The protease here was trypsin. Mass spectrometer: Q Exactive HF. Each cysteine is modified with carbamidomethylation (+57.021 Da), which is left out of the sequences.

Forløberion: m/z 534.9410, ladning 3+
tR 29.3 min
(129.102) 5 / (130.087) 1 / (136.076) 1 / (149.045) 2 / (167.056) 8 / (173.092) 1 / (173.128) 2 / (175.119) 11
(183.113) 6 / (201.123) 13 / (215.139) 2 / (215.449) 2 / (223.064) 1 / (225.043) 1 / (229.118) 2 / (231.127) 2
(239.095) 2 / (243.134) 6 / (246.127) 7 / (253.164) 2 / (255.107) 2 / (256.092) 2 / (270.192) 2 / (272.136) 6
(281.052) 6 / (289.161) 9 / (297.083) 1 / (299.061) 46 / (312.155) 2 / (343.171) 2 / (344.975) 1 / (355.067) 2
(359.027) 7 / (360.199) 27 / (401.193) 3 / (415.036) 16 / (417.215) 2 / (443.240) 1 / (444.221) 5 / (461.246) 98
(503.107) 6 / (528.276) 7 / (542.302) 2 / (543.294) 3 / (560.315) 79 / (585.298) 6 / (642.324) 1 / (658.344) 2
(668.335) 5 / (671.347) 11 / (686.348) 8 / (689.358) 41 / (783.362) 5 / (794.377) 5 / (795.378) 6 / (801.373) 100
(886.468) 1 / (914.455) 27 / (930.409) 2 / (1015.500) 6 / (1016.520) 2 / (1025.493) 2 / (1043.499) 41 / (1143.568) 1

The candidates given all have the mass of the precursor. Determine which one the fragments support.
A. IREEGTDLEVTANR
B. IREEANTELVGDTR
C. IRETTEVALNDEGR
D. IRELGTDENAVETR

Choice A (IREEGTDLEVTANR).

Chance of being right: 99%
Fragment matches:
internal-TA	173.092
internal-VT-CO	173.128
y1	175.119
internal-VT-H2O	183.113
internal-VT	201.123
internal-LE-CO	215.139
internal-DL	229.118
y4++	231.127
internal-LE	243.134
b2-NH3	253.164
b2	270.192
y2-NH3	272.136
y2	289.161
y3-NH3	343.171
y3	360.199
b7++	401.193
y4-H2O	443.240
y4-NH3	444.221
y4	461.246
b4	528.276
y5-H2O	542.302
y5	560.315
b5	585.298
b6-H2O	668.335
y6-H2O	671.347
b6	686.348
y6	689.358
b7-H2O	783.362
b7	801.373
a8	886.468
b8	914.455
a9	1015.500
b9-H2O	1025.493
b9	1043.499